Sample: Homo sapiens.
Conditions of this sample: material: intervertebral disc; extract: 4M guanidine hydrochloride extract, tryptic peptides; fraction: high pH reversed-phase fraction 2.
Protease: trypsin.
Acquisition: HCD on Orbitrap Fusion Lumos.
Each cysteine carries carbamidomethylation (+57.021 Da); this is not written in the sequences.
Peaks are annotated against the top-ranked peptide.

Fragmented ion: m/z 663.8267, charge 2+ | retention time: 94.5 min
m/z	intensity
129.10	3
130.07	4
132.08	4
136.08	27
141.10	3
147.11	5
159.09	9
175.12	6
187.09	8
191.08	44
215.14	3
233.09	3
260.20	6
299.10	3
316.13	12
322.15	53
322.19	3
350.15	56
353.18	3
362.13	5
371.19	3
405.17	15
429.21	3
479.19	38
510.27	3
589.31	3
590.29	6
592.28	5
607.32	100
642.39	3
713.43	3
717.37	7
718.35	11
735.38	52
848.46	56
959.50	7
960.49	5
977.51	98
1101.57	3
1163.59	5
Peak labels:
y5	607.32
y8	977.51
y7	848.46
b2	350.15
a2	322.15
y6	735.38
b3	479.19
immonium Y	136.08
internal WE	316.13
y6-NH3	718.35
immonium W	159.09
y8-H2O	959.50
y6-H2O	717.37
y1	175.12
y5-NH3	590.29
y8-NH3	960.49
b4	592.28
y9	1163.59
internal WEI	429.21
y4	510.27
y5-H2O	589.31
internal EIQ	371.19
y2	322.19
internal EIQ-H2O	353.18
Likeliest peptide: YWEIQPSTFR
Conf.: very high
Mods: none
Cleavages seen: 8 of 9
Protein: Decorin (DCN, P07585)
Protein's organism: Homo sapiens
Measured neutral mass: 1325.639 Da